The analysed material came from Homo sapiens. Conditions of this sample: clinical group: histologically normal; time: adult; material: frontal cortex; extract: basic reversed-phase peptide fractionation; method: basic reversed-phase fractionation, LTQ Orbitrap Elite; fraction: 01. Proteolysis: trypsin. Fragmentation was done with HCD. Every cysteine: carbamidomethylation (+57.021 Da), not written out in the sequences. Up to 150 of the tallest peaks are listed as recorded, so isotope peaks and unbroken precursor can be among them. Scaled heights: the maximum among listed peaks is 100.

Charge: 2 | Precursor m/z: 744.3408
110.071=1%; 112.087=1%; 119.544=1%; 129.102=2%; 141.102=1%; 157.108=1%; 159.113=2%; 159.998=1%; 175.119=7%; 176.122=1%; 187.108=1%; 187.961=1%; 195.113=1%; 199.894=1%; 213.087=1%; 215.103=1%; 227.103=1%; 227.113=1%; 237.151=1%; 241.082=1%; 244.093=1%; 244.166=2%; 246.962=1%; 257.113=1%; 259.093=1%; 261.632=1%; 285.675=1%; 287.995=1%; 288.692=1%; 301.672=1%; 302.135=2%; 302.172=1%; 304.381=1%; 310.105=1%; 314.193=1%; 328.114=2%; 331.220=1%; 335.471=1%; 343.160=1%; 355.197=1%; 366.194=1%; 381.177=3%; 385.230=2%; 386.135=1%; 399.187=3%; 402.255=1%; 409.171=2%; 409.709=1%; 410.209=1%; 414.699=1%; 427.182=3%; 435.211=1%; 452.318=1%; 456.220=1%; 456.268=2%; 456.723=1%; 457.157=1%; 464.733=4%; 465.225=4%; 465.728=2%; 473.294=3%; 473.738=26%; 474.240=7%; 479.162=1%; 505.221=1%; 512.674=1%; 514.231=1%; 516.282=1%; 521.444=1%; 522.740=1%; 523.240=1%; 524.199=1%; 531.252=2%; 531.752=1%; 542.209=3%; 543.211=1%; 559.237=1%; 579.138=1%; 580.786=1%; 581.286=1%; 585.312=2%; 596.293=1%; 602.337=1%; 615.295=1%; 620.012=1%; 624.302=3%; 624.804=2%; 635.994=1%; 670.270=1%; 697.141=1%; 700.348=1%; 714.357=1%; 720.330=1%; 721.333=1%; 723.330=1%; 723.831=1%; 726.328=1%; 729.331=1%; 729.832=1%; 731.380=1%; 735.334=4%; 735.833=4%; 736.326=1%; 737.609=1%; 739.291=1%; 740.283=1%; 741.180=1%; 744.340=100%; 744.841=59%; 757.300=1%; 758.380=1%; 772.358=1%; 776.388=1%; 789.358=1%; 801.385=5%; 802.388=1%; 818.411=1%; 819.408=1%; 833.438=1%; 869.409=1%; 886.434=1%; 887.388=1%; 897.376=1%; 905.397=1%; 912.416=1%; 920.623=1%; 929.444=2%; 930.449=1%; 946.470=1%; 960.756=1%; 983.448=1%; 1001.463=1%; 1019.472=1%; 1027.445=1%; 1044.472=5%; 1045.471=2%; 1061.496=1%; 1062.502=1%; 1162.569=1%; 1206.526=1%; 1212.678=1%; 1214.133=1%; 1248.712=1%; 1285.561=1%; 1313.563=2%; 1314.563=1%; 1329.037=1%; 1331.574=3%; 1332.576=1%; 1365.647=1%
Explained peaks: 112.09 [imm(R-NH3)] | 157.11 [y1-H2O] | 159.11 [internal SV-CO] | 175.12 [y1] | 176.12 [y1 M+1] | 187.11 [internal SV] | 213.09 [a2] | 215.10 [internal VD] | 241.08 [b2] | 244.09 [internal DQ] | 259.09 [internal EE] | 302.14 [internal SVD] | 310.11 [b3-H2O] | 314.19 [y2-NH3] | 328.11 [b3] | 331.22 [y2] | 343.16 [internal VDQ] | 366.19 [y6++] | 385.23 [y3-NH3] | 399.19 [a4] | 402.26 [y3] | 409.17 [b4-H2O] | 409.71 [y7++] | 410.21 [y7++ M+1] | 427.18 [b4] | 456.27 [y4-NH3] | 464.73 [y8-H2O++] | 465.23 [y8-NH3++] | 465.73 [y8-NH3++ M+1] | 473.29 [y4] | 473.74 [y8++] | 474.24 [y8++ M+1] | 522.74 [y9-NH3++] | 523.24 [y9-NH3++ M+1] | 524.20 [b5-H2O] | 531.25 [y9++] | 531.75 [y9++ M+1] | 542.21 [b5] | 543.21 [b5 M+1] | 580.79 [y10++] | 581.29 [y10++ M+1] | 585.31 [y5-NH3] | 602.34 [y5] | 615.30 [y11-H2O++] | 624.30 [y11++] | 624.80 [y11++ M+1] | 670.27 [b6] | 714.36 [y6-NH3] | 731.38 [y6] | 735.33 [precursor-H2O++] | 735.83 [precursor-H2O++ M+1] | 739.29 [b7-H2O] | 744.34 [precursor++] | 744.84 [precursor++ M+1] | 757.30 [b7] | 801.39 [y7-NH3] | 802.39 [y7-NH3 M+1] | 818.41 [y7] | 819.41 [y7 M+1] | 929.44 [y8-NH3] | 930.45 [y8-NH3 M+1] | 946.47 [y8] | 1044.47 [y9-NH3] | 1045.47 [y9-NH3 M+1] | 1061.50 [y9] | 1062.50 [y9 M+1] | 1285.56 [a12] | 1313.56 [b12] | 1314.56 [b12 M+1]
Top candidate: [-17.0265]-QESVDQSEEAARR (near certain)
PTMs: cyclisation to pyroglutamate on the N-terminus
Molecular formula: C58H94N20O26
Calculated monoisotopic mass: 1486.6648 Da
Intensity explained: 86%
Bonds covered: 11 of 12
Protein: Spectrin beta chain, non-erythrocytic 4 (SPTBN4, Q9H254)
Position in protein: 2252-2264
Taxon: Homo sapiens